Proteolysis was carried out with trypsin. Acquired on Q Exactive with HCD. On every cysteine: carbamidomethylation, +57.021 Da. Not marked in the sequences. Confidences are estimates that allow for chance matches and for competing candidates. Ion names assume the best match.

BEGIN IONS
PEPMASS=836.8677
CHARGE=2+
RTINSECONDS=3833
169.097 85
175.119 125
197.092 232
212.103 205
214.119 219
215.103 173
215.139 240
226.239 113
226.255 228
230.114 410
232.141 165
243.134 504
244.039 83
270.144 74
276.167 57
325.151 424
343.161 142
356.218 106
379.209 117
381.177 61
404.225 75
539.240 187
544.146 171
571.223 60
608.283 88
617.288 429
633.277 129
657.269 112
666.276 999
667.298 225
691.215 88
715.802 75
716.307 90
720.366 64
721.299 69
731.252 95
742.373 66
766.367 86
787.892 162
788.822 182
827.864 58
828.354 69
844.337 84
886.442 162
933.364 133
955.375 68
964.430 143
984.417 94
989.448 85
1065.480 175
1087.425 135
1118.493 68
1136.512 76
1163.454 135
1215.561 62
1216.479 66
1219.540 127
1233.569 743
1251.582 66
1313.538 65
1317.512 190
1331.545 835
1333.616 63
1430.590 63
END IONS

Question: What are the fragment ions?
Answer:
  175.119 y1 +R
  276.167 y2 +T
  404.225 y4 +GA
  571.223 y5 +S[Phospho]
  731.252 y6 +C
  844.337 y7 +L
  1087.425 y9 +DQ
  1216.479 y10 +E
  1317.512 y11 +T
  1430.590 y12 +I
  715.802 y12++
  243.134 b2 +IE
  356.218 b3 +I
  633.277 y6-H3PO4
  955.375 y8-NH3
  989.448 y9-H3PO4
  1118.493 y10-H3PO4
  1219.540 y11-H3PO4
  215.139 a2
  827.864 parent-H2O++
  828.354 parent-NH3++
  212.103 int GAT-H2O
  230.114 int GAT
  716.307 y12++ iso1

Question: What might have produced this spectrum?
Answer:
1. IEITEDQLCS[Phospho]GATR 99%